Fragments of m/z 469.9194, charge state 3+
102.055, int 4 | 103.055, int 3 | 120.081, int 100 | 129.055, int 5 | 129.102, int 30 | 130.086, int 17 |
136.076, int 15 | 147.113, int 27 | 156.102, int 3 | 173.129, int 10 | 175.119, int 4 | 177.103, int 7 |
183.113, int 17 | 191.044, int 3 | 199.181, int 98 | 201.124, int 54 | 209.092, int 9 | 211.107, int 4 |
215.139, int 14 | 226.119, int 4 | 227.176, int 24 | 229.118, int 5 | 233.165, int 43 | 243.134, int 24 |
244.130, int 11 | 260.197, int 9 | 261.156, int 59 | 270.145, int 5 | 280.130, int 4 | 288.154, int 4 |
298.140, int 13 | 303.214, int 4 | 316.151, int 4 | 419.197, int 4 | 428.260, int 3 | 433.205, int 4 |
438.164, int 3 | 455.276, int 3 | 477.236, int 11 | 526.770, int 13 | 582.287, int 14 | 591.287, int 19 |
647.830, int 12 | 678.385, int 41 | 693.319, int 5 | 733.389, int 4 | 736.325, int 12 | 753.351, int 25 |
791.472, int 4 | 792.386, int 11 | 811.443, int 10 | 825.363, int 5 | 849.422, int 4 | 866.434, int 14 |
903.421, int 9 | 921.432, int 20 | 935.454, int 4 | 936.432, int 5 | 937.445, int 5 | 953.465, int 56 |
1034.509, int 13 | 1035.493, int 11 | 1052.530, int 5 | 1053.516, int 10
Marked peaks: y1 147.113 | y2 261.156 | y7 753.351 | y8 866.434 | y9 953.465 | y9++ 477.236 | y10 1052.530 | y10++ 526.770 | y11++ 591.287 | y12++ 647.830 | b2 227.176 | y1-H2O 129.102 | y1-NH3 130.086 | y2-NH3 244.130 | y4-NH3 438.164 | y7-NH3 736.325 | y9-H2O 935.454 | y9-NH3 936.432 | y11-H2O++ 582.287 | a2 199.181 | int(SL-CO) 173.129 | int(SL-H2O) 183.113 | int(SL) 201.124 | int(EV-H2O) 211.107 | int(LE-CO) 215.139 | int(EV) 229.118 | int(LE) 243.134 | int(EVS-H2O) 298.140 | int(EVS) 316.151 | imm E 102.055
Best candidate: LLEVSLGIQGDNK, carrying a sodium ion in place of a proton (+21.982 Da) at an undetermined site (prob. 90%)
Protein match: N-terminal acetyltransferase A complex subunit NAT1 (NAT1, P12945) | Position in protein: 280-292

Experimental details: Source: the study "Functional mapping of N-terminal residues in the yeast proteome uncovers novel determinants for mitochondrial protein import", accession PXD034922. Sample: Saccharomyces cerevisiae. IgG affinity purification of protein A-tagged NAT subunits with ribosomes; overnight trypsin digestion; nanoLC C18 50 cm column, 98 min gradient; Q Exactive Plus, positive mode, Top20 data-dependent HCD. Sample conditions: strain: BY4741; material: cells; genotype: ARD1-protein A tagged; treatment: bait Ard1p (NatA); extract: IgG affinity purification of translating ribosomes (sel-TRAP). The protein sample was treated with trypsin for digestion. Peptide fragmentation: HCD.